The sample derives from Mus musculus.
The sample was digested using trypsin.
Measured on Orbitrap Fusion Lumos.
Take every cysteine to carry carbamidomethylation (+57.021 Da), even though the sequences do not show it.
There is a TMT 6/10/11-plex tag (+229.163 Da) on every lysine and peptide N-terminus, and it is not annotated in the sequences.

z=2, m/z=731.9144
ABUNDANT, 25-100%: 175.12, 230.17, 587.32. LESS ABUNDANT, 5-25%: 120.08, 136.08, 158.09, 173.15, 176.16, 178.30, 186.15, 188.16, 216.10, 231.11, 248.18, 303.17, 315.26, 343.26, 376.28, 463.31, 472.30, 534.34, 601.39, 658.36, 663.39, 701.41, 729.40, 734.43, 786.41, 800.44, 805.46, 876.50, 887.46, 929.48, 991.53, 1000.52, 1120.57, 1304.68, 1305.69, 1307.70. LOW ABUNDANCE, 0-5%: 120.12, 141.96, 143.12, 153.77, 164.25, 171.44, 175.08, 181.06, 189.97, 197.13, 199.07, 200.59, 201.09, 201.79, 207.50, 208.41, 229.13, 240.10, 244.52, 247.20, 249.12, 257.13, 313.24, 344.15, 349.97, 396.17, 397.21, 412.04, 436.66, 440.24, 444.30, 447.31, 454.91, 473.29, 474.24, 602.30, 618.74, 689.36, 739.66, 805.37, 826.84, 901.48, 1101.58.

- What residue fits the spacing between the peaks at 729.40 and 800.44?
  For a gap of 71.04, the match is alanine (A), with residue mass 71.04.

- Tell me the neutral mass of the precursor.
  It comes to 1461.814 Da, via (m/z − 1.00728) × 2.

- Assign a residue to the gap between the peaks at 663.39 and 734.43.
  A residue mass of 71.04, that of alanine (A), matches the observed gap of 71.04.

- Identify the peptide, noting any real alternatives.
  LEDAAAEASK (prob. 99%)

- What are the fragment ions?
  cleaved tag = 230.17, a1 = 315.26, b1 = 343.26, y1 = 376.28, a2 = 444.30, y2 = 463.31, b2 = 472.30, y3 = 534.34, b3 = 587.32, b4 = 658.36, y4 = 663.39, a5 = 701.41, b5 = 729.40, y5 = 734.43, b6 = 800.44, y6 = 805.46, y7 = 876.50, a7 = 901.48, b7 = 929.48, y8 = 991.53, b8 = 1000.52, y9 = 1120.57

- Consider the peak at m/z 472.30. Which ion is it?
  What appears at m/z 472.30 is b2, namely the first 2 residues (LE), charge 1+.